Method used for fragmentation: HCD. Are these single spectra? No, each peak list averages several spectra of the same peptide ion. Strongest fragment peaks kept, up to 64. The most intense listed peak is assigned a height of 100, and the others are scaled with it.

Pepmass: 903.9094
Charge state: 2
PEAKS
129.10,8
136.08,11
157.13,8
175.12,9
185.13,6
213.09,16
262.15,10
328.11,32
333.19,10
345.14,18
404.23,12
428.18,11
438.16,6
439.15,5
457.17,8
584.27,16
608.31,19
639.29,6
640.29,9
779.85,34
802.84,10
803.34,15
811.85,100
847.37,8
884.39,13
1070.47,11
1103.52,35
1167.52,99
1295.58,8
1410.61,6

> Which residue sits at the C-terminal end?
Arginine, R.

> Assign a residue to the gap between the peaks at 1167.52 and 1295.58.
For a gap of 128.06, the match is glutamine (Q), with residue mass 128.06.

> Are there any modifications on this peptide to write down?
Yes, modified as follows: oxidation on M10.

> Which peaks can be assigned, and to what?
157.13: a2 | 175.12: y1 | 185.13: b2 | 213.09: PD internal | 262.15: y2 | 328.11: PDD internal | 333.19: y3 | 404.23: y4 | 584.27: y10 2+ | 608.31: y6 | 639.29: y11-H2O 2+ | 640.29: b6 | 779.85: y14-CH4SO 2+ | 802.84: y14-H2O 2+ | 803.34: y14-NH3 2+ | 811.85: y14 2+ | 847.37: y15 2+ | 884.39: y8 | 1070.47: y9 | 1103.52: y10-CH4SO | 1167.52: y10 | 1295.58: y11 | 1410.61: y12

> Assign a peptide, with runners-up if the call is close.
LAPDDQPWEM[Oxidation]GFAASR (high, 99%)

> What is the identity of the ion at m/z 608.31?
m/z 608.31: y6, the last 6 residues (GFAASR), charge 1+.